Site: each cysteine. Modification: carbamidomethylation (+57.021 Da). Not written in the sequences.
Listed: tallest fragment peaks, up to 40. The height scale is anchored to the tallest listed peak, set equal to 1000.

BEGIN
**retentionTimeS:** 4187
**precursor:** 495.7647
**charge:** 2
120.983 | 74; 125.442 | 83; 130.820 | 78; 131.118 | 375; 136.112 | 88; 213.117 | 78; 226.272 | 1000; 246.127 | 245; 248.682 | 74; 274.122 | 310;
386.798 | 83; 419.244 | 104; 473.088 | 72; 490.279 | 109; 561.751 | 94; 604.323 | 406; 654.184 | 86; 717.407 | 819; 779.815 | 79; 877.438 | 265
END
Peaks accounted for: [(419.244, "y3"), (490.279, "y4"), (604.323, "y5"), (717.407, "y6"), (877.438, "y7"), (274.122, "b2"), (246.127, "a2")]
Sequence: LCLNAMIR
How sure: very high, 99%
Modified residues: only the fixed ones
Molecular formula: C41H75N13O11S2
Share of listed intensity explained: 50%
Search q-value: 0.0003
Observed mass: 989.515 Da
Order not shown by the fragments: M6-R8

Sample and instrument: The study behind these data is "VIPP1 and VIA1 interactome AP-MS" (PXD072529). Species listed for the study: Synechocystis sp. PCC 6803 and Chlamydomonas reinhardtii. Sample details: extract: co-immunoprecipitation eluate, in-gel trypsin digest. Proteins were digested with trypsin. The experiment used HCD for fragmentation.